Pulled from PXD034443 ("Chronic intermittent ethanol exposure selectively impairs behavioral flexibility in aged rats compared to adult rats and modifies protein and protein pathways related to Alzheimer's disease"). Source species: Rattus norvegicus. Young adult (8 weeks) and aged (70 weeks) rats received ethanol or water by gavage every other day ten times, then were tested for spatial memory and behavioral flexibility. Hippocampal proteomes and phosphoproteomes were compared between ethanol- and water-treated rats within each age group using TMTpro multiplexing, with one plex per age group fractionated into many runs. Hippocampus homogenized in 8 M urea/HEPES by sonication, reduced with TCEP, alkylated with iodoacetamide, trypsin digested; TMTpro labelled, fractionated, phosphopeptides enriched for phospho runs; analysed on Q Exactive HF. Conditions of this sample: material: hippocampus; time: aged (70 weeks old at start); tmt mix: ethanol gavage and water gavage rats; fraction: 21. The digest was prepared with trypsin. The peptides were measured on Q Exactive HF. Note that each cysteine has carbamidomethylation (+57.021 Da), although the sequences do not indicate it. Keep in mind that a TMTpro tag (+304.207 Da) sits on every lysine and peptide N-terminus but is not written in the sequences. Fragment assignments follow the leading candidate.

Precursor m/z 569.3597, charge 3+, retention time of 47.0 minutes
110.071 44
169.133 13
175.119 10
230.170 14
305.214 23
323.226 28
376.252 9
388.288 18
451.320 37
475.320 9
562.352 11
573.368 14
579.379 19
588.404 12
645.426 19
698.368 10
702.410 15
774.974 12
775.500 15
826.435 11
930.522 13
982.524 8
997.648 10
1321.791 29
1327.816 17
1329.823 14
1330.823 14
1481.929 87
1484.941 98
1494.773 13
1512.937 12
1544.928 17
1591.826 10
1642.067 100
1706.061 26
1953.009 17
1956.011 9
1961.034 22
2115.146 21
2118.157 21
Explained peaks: y1 451.320, precursor 1706.061, cleaved tag 305.214, y3 645.426, y9 1330.823, b3 588.404, b7-CH4SO 997.648, b1 376.252, b2 475.320
Sequences that fit:
1. AVLIGM[Oxidation]RPPK (0.90)
Modified residues: oxidation on M6 | Theoretical neutral mass: 1705.0570 Da | Mass error: +0.2 ppm | Backbone bonds with an ion: 5 of 9 | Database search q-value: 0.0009 | Species: Rattus norvegicus | Stretches of unproven order: I4-R7